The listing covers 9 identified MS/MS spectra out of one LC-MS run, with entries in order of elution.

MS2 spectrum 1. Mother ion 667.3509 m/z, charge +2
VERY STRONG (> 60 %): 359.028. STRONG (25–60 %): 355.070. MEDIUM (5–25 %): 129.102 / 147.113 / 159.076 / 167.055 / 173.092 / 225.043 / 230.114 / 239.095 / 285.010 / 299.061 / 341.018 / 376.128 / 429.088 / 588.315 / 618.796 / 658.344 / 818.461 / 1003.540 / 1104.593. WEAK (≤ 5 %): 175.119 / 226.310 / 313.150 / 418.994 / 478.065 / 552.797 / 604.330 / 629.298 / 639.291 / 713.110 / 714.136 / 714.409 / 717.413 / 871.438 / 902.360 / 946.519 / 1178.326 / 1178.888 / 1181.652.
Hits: {"TGATGQTLEEAKK": "confident, 99%"}
Modified residues: none
Theoretical neutral mass: 1332.6885 Da
Mass error: -0.9 ppm
Share of listed intensity explained: 27%
Bonds covered: 8 of 12
Protein's organism: Phaffia rhodozyma
Peak identities: 129.102 (y1-H2O+), 147.113 (y1+), 159.076 (b2+), 230.114 (b3+), 313.150 (b4-H2O+), 552.797 (y10++), 588.315 (y11++), 604.330 (y5+), 658.344 (p-H2O++), 717.413 (y6+), 818.461 (y7+), 946.519 (y8+), 1003.540 (y9+), 1104.593 (y10+)

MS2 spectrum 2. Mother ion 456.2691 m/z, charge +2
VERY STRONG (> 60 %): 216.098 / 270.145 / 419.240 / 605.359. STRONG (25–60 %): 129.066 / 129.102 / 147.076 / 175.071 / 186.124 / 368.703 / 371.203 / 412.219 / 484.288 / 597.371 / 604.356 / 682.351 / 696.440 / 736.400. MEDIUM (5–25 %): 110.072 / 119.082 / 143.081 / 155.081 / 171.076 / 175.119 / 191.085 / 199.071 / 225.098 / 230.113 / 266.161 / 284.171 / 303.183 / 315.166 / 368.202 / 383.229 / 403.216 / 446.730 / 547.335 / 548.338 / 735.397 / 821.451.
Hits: {"TNVLISHK": "confident, 99%"}
Modified residues: none
Theoretical neutral mass: 910.5236 Da
Mass error: +0.0 ppm
Share of listed intensity explained: 32%
Bonds covered: 5 of 7
Protein's organism: Phaffia rhodozyma
Peak identities: 110.072 (Imm-H), 129.102 (y1-H2O+), 199.071 (b2-NH3+), 216.098 (b2+), 266.161 (y2-H2O+), 284.171 (y2+), 315.166 (b3+), 371.203 (y3+), 484.288 (y4+), 597.371 (y5+), 696.440 (y6+)
Probable co-eluting peptide: SSMGKPFR, charge 2, m/z 455.23; its peaks: 175.071 (b2+), 175.119 (y1+), 419.240 (y3+), 547.335 (y4+), 604.356 (y5+), 735.397 (y6+)

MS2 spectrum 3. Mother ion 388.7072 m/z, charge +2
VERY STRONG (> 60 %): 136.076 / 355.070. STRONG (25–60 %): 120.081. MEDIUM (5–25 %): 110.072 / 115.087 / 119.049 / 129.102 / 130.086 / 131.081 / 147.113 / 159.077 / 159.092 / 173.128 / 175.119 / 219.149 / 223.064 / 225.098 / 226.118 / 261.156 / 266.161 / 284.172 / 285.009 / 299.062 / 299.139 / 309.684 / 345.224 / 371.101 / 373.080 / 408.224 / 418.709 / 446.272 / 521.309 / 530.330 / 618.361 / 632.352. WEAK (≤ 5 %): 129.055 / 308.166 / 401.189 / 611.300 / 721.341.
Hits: {"SGWTAVR": "probable, 90%"}
Modified residues: none
Theoretical neutral mass: 775.3977 Da
Mass error: +2.8 ppm
Share of listed intensity explained: 11%
Bonds covered: 4 of 6
Protein's organism: Phaffia rhodozyma
Peak identities: 159.092 (Imm-W), 175.119 (y1+), 308.166 (y5-NH3++), 345.224 (y3+), 446.272 (y4+), 632.352 (y5+)

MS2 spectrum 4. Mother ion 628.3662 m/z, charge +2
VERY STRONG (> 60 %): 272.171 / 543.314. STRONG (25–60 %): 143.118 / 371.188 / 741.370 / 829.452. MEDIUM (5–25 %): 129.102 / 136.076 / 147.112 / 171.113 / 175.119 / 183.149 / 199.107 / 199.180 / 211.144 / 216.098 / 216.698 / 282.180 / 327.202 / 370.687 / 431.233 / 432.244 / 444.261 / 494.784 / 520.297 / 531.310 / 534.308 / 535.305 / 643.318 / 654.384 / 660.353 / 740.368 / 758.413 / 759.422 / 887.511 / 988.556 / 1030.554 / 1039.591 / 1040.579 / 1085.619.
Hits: {"GIPTKVEVPSTK": "confident, 99%"}
Modified residues: none
Theoretical neutral mass: 1254.7184 Da
Mass error: -0.4 ppm
Share of listed intensity explained: 42%
Bonds covered: 8 of 11
Protein's organism: Phaffia rhodozyma
Peak identities: 129.102 (y1-H2O+), 143.118 (a2+), 147.112 (y1+), 171.113 (b2+), 327.202 (internal PTK), 432.244 (y4+), 444.261 (y8++), 494.784 (y9++), 531.310 (y5+), 534.308 (y10-H2O++), 543.314 (y10++), 643.318 (y6-NH3+), 660.353 (y6+), 759.422 (y7+), 887.511 (y8+), 988.556 (y9+), 1085.619 (y10+)

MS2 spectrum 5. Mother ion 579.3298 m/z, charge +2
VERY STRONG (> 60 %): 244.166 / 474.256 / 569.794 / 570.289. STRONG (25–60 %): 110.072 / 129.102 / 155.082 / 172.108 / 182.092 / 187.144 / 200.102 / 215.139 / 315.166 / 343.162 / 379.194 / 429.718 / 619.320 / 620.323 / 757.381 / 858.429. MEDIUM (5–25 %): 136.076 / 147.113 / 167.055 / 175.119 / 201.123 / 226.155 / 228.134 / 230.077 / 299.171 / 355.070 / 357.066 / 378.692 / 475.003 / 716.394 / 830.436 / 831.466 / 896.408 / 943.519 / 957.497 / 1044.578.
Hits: {"ITLSNTGPNLK": "probable, 85%"}
Modified residues: none
Theoretical neutral mass: 1156.6452 Da
Mass error: -0.1 ppm
Share of listed intensity explained: 13%
Bonds covered: 3 of 10
Protein's organism: Phaffia rhodozyma
Peak identities: 129.102 (y1-H2O+), 147.113 (y1+), 187.144 (a2+), 215.139 (b2+), 830.436 (y8+), 943.519 (y9+)

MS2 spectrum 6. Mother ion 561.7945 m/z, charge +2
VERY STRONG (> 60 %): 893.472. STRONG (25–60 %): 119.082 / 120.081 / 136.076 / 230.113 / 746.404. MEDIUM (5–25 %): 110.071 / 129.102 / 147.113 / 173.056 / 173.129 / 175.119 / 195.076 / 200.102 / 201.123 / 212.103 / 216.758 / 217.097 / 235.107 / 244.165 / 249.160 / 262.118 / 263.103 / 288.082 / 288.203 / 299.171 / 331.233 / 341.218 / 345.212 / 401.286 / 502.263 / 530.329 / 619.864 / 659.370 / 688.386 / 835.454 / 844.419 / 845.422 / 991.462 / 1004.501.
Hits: {"TQFSEELIR": "confident, 99%"}
Modified residues: none
Theoretical neutral mass: 1121.5717 Da
Mass error: +2.5 ppm
Share of listed intensity explained: 52%
Bonds covered: 7 of 8
Protein's organism: Phaffia rhodozyma
Peak identities: 120.081 (Imm-F), 175.119 (y1+), 212.103 (b2-H2O+), 217.097 (internal FS-H2O), 230.113 (b2+), 235.107 (internal FS), 288.203 (y2+), 401.286 (y3+), 502.263 (y8-H2O++), 530.329 (y4+), 659.370 (y5+), 746.404 (y6+), 893.472 (y7+), 1004.501 (y8-NH3+)
Probable co-eluting peptide: DGDFEEVALK, charge 2, m/z 561.77; its peaks: 147.113 (y1+), 173.056 (b2+), 288.082 (b3+), 331.233 (y3+), 688.386 (y6+), 835.454 (y7+)

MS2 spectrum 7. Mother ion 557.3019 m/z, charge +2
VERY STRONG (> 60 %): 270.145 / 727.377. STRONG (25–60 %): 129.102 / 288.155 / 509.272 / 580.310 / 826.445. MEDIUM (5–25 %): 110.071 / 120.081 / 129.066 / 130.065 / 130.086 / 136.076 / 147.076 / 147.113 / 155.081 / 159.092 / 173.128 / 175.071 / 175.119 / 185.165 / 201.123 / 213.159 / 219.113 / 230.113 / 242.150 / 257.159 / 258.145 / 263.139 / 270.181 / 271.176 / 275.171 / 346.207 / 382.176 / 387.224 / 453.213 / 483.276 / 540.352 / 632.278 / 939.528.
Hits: {"SSLVFAYAQK": "confident, 99%"}
Modified residues: none
Theoretical neutral mass: 1112.5866 Da
Mass error: +2.4 ppm
Share of listed intensity explained: 79%
Bonds covered: 8 of 9
Protein's organism: Phaffia rhodozyma
Peak identities: 120.081 (Imm-F), 129.102 (y1-H2O+), 130.086 (y1-NH3+), 136.076 (Imm-Y), 147.076 (a2+), 147.113 (y1+), 173.128 (internal SL-CO), 175.071 (b2+), 185.165 (internal LV-CO), 201.123 (internal SL), 213.159 (internal LV), 219.113 (internal FA), 257.159 (y2-H2O+), 258.145 (y2-NH3+), 270.145 (b3-H2O+), 275.171 (y2+), 288.155 (b3+), 346.207 (y3+), 382.176 (internal FAY), 387.224 (b4+), 453.213 (internal FAYA), 509.272 (y4+), 580.310 (y5+), 727.377 (y6+), 826.445 (y7+), 939.528 (y8+)

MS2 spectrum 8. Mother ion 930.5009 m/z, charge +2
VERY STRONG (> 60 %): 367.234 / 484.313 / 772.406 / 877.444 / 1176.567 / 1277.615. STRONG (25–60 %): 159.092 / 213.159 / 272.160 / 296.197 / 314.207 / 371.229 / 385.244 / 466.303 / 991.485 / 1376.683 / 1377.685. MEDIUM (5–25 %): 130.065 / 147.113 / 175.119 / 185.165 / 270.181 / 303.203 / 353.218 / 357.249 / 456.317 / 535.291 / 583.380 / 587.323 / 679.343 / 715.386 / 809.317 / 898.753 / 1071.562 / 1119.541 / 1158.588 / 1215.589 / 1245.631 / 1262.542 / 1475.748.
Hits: {"VLTAVVTGQNPTGSTMGVK": "confident, 99%"}
Modified residues: none
Theoretical neutral mass: 1858.9822 Da
Mass error: +2.7 ppm
Share of listed intensity explained: 73%
Bonds covered: 13 of 18
Protein's organism: Phaffia rhodozyma
Peak identities: 147.113 (y1+), 185.165 (a2+), 213.159 (b2+), 270.181 (internal AVV), 272.160 (internal TAV), 296.197 (b3-H2O+), 303.203 (y3+), 314.207 (b3+), 357.249 (a4+), 367.234 (b4-H2O+), 371.229 (internal TAVV), 385.244 (b4+), 456.317 (a5+), 466.303 (b5-H2O+), 484.313 (b5+), 535.291 (y5+), 583.380 (b6+), 679.343 (y7+), 877.444 (y9+), 991.485 (y10+), 1119.541 (y11+), 1176.567 (y12+), 1277.615 (y13+), 1376.683 (y14+), 1377.685 (y14+ M+1), 1475.748 (y15+)

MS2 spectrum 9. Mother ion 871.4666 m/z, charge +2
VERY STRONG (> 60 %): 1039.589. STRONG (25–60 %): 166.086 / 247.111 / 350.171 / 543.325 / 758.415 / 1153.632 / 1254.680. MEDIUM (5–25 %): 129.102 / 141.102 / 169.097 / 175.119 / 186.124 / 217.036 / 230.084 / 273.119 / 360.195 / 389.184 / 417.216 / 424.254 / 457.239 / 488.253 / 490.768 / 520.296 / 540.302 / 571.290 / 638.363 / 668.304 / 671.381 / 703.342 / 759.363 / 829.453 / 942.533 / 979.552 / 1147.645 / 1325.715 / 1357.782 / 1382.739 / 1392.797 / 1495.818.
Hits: {"VM(ox)LGATNPLASQPGTIR": "confident, 99%"}
Modified residues: oxidation on M2
Theoretical neutral mass: 1740.9193 Da
Mass error: -0.3 ppm
Share of listed intensity explained: 66%
Bonds covered: 12 of 16
Protein's organism: Phaffia rhodozyma
Peak identities: 175.119 (y1+), 247.111 (b2+), 360.195 (b3+), 389.184 (internal M(ox)LGA), 417.216 (b4+), 424.254 (b5-CH4SO+), 488.253 (b5+), 520.296 (y10++), 543.325 (y5+), 571.290 (b6-H2O+), 671.381 (y6+), 703.342 (b7+), 758.415 (y7+), 829.453 (y8+), 942.533 (y9+), 1039.589 (y10+), 1153.632 (y11+), 1254.680 (y12+), 1325.715 (y13+), 1382.739 (y14+), 1495.818 (y15+)
Probable co-eluting peptide: GTNLPLPAPTAAPVAQPK, charge 2, m/z 871.99; its peaks: 273.119 (b3+), 979.552 (y10+), 1147.645 (y12+), 1357.782 (y14+)

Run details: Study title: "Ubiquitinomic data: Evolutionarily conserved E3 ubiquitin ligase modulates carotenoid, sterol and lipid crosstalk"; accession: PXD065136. The sample material stems from Phaffia rhodozyma. Experimental condition: strain: CBS 6938; genotype: wild type; material: cells; time: 12 h culture; extract: K-ε-GG ubiquitin remnant peptide enrichment. The peptides come from proteins digested with trypsin. Data were collected with HCD fragmentation on Q Exactive HF-X.